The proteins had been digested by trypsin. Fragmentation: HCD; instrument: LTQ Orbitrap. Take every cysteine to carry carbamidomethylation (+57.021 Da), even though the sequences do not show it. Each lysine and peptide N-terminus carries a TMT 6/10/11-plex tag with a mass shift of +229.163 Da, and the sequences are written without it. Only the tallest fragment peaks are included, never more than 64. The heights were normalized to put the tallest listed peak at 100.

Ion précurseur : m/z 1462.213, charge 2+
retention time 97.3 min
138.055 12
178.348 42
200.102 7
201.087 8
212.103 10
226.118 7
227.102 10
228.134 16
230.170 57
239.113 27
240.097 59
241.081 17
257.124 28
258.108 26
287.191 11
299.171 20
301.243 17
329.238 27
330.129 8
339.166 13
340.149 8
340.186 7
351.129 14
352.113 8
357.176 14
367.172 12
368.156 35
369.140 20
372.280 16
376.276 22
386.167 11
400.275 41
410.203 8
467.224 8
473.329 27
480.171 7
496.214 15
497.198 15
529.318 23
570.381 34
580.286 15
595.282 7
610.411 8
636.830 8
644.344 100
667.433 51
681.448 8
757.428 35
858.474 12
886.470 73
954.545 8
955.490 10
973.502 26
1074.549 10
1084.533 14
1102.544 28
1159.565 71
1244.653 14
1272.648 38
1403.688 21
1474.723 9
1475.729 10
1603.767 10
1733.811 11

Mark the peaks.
{"200.102": "int(QA)", "201.087": "int(AE)", "228.134": "int(VQ)", "230.170": "whole tag", "240.097": "int(QE-H2O)", "257.124": "int(QQ)", "258.108": "int(QE)", "299.171": "int(VQA)", "301.243": "a1", "329.238": "b1", "330.129": "int(AEE)", "339.166": "int(EVQ-H2O)", "357.176": "int(EVQ)", "368.156": "int(QQE-H2O)", "372.280": "a2", "386.167": "int(QQE)", "400.275": "b2", "529.318": "b3", "644.344": "b4", "757.428": "b5", "858.474": "a6", "886.470": "b6", "955.490": "b7-H2O", "973.502": "b7", "1074.549": "a8", "1084.533": "b8-H2O", "1102.544": "b8", "1159.565": "b9", "1244.653": "a10", "1272.648": "b10", "1403.688": "b11", "1474.723": "b12", "1475.729": "b12 isotope", "1603.767": "b13"}

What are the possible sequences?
{"VAEDLESEGLMAEEVQAVQQQEVY": "fairly confident"}

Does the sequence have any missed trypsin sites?
No site was missed.

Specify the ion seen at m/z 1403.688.
That's b11 at m/z 1403.688, in other words the first 11 residues (VAEDLESEGLM), charge 1+.